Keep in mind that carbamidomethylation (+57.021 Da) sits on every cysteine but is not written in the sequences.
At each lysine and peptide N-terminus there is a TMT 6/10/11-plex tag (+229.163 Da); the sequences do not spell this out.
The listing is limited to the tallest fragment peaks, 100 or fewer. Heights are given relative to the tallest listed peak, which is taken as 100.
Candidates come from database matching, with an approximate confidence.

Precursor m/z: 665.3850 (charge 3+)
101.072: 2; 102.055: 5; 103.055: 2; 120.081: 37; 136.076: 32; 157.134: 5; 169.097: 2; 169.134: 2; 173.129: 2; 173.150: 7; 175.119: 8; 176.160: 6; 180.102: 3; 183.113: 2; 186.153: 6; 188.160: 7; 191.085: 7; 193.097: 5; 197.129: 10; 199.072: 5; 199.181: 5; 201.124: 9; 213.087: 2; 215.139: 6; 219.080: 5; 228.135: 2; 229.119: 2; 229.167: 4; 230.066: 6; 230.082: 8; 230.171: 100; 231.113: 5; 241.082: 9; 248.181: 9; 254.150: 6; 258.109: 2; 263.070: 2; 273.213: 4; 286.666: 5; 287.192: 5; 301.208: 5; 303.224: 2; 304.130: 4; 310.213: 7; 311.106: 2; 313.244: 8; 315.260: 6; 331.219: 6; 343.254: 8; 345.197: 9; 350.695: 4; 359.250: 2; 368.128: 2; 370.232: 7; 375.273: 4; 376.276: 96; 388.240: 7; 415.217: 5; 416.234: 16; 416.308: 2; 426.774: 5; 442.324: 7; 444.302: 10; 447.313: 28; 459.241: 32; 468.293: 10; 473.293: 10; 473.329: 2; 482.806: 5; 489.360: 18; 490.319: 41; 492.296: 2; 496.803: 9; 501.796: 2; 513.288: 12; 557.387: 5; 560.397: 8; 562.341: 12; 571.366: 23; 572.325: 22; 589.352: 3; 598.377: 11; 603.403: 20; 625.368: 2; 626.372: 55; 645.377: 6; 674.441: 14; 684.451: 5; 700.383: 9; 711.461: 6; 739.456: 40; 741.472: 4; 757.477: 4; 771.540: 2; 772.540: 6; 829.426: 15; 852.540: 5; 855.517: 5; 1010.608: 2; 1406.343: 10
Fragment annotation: 136.076 [immonium Y], 230.171 [intact tag], 345.197 [b1], 359.250 [y1-17], 368.128 [internal GYM[Oxidation]], 376.276 [y1], 388.240 [a2], 416.234 [b2], 473.293 [y2-17], 490.319 [y2], 513.288 [b3], 598.377 [a4], 603.403 [y3], 626.372 [b4], 674.441 [y4], 711.461 [a5], 739.456 [b5], 757.477 [y5-64], 852.540 [b6], 1010.608 [b8]
Sequences that fit:
1. DAPIILTGYM[Oxidation]ALNK: high
Mods: oxidation on M10 | Elemental formula: C85[13C]8H154N18[15N]2O25S | Theoretical neutral mass: 1993.1324 Da | Precursor error: +0.4 ppm | Intensity explained: 46% | Cleavages seen: 11 of 13 | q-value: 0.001 | Stretches of unproven order: T7-G8, Y9-M10
Likely interfering peptide: GGDIQELIDIM[Oxidation]DAK, 3+, precursor 664.70. Ions: 447.313 [y2], 459.241 [b3], 562.341 [y3], 572.325 [b4], 700.383 [b5], 829.426 [b6]

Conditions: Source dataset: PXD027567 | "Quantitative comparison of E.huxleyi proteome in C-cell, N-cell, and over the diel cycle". The sample material stems from Emiliania huxleyi. Peptides were produced with trypsin as the protease. MS2 spectra: HCD, acquired on Q Exactive HF.